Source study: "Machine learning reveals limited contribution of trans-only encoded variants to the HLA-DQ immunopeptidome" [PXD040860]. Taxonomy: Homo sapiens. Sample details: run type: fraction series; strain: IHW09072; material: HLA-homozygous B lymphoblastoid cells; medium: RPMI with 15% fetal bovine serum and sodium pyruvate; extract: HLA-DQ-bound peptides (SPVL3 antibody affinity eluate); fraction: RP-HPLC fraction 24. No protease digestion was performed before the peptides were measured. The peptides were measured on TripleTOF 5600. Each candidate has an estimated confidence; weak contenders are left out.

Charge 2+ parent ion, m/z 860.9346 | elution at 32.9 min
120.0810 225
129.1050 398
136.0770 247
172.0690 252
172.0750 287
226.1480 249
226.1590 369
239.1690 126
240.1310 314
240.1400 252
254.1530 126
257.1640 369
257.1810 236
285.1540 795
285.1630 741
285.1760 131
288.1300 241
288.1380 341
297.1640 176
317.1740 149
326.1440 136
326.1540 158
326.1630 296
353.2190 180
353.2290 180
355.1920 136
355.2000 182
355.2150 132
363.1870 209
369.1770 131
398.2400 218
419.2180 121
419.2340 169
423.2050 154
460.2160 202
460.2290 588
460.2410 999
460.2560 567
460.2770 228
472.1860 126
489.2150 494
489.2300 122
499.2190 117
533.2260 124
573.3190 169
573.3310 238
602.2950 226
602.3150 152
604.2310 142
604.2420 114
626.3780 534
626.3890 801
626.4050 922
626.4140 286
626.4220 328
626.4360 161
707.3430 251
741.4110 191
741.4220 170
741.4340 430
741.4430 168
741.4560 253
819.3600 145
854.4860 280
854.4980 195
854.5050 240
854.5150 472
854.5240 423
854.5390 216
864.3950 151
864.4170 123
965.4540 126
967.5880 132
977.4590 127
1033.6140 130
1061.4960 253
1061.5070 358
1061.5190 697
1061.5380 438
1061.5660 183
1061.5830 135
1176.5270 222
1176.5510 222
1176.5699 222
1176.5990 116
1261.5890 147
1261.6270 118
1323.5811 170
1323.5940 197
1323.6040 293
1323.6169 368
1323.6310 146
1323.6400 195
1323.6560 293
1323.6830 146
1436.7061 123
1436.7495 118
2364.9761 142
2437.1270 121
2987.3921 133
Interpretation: GNLIFDPNNYLPKES
Chance of being right: 0.99
Modifications: none
Chemical formula: C78H117N19O25
Calculated mass: 1719.8468 Da
Share of listed intensity explained: 19%
Taxon: Homo sapiens
Assigned peaks: 363.1870 y3+, 460.2410 y4+, 573.3190 y5+, 1061.5190 y9+, 1176.5510 y10+, 1323.6169 y11+, 1436.7061 y12+, 172.0690 b2+, 285.1540 b3+, 398.2400 b4+, 1261.6270 b11+, 257.1640 a3+, 120.0810 imm(F), 136.0770 imm(Y)